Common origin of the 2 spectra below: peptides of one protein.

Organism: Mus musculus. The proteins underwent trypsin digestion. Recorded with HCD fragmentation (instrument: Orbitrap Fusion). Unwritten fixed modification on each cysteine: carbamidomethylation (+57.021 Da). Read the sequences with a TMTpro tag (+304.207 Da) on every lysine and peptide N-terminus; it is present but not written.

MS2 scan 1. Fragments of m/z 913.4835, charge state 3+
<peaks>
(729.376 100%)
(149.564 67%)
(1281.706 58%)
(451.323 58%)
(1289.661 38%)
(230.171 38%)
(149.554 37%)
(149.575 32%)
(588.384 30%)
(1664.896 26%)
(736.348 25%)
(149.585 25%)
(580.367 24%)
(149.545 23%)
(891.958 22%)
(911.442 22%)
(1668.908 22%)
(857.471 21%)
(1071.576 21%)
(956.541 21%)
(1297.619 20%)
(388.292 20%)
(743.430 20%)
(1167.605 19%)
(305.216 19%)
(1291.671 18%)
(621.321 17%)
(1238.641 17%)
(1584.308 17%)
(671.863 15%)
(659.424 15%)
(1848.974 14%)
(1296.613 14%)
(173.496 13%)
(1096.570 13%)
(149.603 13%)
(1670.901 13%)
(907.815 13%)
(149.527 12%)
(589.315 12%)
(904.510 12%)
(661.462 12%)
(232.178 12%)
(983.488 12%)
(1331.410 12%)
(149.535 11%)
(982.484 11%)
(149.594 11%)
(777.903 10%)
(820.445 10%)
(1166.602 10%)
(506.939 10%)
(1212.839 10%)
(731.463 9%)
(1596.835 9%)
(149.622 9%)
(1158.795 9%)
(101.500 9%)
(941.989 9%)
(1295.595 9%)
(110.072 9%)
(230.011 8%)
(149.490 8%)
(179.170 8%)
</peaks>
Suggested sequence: GGSDDSSKDPIDVNYEK, high, 99%
Fragment assignments: 305.216 [cleaved tag], 451.323 [y1], 580.367 [y2], 621.321 [b4], 671.863 [b8^2+], 729.376 [b9^2+], 736.348 [b5], 743.430 [y3], 777.903 [b10^2+], 857.471 [y4], 891.958 [b12^2+], 907.815 [precursor-NH3^3+], 956.541 [y5], 1071.576 [y6], 1281.706 [y8]
Likely also present: SNFEEALAAHK/2 at m/z 913.01, with 588.384 [y2], 659.424 [y3], 911.442 [b5], 982.484 [b6], 1166.602 [b8]

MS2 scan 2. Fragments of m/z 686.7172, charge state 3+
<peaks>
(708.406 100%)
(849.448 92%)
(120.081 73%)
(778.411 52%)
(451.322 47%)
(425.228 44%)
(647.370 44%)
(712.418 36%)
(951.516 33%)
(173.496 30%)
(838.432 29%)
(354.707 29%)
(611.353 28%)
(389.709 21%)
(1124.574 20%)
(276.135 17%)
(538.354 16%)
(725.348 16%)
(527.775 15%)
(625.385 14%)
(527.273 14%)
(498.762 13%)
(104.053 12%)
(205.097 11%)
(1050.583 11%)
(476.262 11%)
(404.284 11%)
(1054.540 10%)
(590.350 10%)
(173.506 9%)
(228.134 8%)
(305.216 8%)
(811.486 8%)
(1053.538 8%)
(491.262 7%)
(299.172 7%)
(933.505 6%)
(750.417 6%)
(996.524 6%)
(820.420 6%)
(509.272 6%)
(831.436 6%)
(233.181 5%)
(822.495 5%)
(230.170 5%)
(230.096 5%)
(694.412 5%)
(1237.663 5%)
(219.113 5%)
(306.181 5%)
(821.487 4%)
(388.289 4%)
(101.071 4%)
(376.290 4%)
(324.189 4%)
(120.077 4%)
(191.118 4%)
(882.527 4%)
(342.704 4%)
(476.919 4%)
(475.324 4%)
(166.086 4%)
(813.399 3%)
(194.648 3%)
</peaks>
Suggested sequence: VADGMAFGALLPCK, high, 99%
Fragment assignments: 104.053 [Imm-M], 120.081 [Imm-F], 191.118 [int(AF-CO)], 205.097 [int(FG)], 219.113 [int(AF)], 276.135 [int(AFG)], 305.216 [cleaved tag], 306.181 [y2^2+], 354.707 [y3^2+], 376.290 [a1], 404.284 [b1], 451.322 [y1], 475.324 [b2], 590.350 [b3], 611.353 [y2], 647.370 [b4], 708.406 [y3], 750.417 [a5], 778.411 [b5], 821.487 [y4], 831.436 [b6-H2O], 849.448 [b6], 996.524 [b7], 1053.538 [b8], 1124.574 [b9], 1237.663 [b10]

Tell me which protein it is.
Poly [ADP-ribose] polymerase 1 (Parp1, P11103).

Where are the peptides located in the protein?
VADGMAFGALLPCK (283-296), GGSDDSSKDPIDVNYEK (779-795).

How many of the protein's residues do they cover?
Sequence coverage is 3% (31 of 1013 residues).